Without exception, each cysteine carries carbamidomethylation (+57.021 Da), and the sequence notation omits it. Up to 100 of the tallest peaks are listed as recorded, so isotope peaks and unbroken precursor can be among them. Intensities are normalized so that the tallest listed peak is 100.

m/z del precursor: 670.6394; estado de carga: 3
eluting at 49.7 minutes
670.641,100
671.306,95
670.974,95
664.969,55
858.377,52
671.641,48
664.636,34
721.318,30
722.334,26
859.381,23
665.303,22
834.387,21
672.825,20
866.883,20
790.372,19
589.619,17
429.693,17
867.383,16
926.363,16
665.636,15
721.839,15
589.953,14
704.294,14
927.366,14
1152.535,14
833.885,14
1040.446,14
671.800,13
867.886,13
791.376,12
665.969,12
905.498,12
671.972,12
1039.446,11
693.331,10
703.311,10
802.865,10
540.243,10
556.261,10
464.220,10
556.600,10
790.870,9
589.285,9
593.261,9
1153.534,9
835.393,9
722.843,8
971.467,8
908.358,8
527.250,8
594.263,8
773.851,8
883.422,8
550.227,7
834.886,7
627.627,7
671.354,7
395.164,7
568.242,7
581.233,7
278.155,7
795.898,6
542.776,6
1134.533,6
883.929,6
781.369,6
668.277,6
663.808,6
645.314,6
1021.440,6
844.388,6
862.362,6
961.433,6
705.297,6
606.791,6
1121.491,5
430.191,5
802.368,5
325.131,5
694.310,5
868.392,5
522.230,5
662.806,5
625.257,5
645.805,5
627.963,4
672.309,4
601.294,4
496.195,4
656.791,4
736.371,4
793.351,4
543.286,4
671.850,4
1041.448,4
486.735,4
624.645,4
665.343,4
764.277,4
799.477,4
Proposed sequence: ES(fo)VSHGWDLIHQEGEMK - 0.75; (fo)-ESVSHGWDLIHQEGEMK - 0.10
The site of the modification is ambiguous.
Precursor neutral mass: 2008.896 Da
Ion assignments for the first candidate: y2 (278.155), y4 (464.220), y5 (593.261), y6 (721.318), y7 (858.377), y7^2 (429.693), y8 (971.467), y9^2 (542.776), y11^2 (693.331), y12^2 (721.839), y13^2 (790.372), y14^2 (833.885), y14^3 (556.261), y15^2 (883.422), y15^3 (589.285), y16^3 (627.627), b5 (568.242), b6 (625.257), b8 (926.363), b9 (1039.446), b10 (1152.535), b13^2 (773.851), b14^2 (802.368), b15^2 (866.883), y6-H2O (703.311), y6-NH3 (704.294), y13-H2O^2 (781.369), b5-H2O (550.227), b8-H2O (908.358), b9-H2O (1021.440), b10-H2O (1134.533), b14-H2O^2 (793.351), a5 (540.243), parent-H2O^3 (664.636), parent-NH3^3 (664.969), parent^3 (670.641), int(HGWD) (496.195), y7^2 iso1 (430.191), y14^3 iso1 (556.600), y15^3 iso1 (589.619), y15^3 iso2 (589.953), y16^3 iso1 (627.963), parent-NH3^3 iso1 (665.303), parent-NH3^3 iso2 (665.636), parent-NH3^3 iso3 (665.969), parent^3 iso1 (670.974), parent^3 iso2 (671.306), parent^3 iso3 (671.641), y6-NH3 iso1 (705.297), y13^2 iso1 (790.870), y13^2 iso2 (791.376), y14^2 iso1 (834.387), y14^2 iso2 (834.886), y14^2 iso3 (835.393), y7 iso1 (859.381), b15^2 iso1 (867.383), b15^2 iso2 (867.886), b15^2 iso3 (868.392), y15^2 iso1 (883.929), b8 iso1 (927.366), b9 iso1 (1040.446), b9 iso2 (1041.448), b10 iso1 (1153.534)

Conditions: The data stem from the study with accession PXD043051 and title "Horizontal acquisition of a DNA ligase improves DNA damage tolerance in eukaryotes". The sample comes from Adineta vaga. Conditions of this sample: material: whole animal soluble protein extract. Digested with trypsin. The peptides were measured on timsTOF Pro.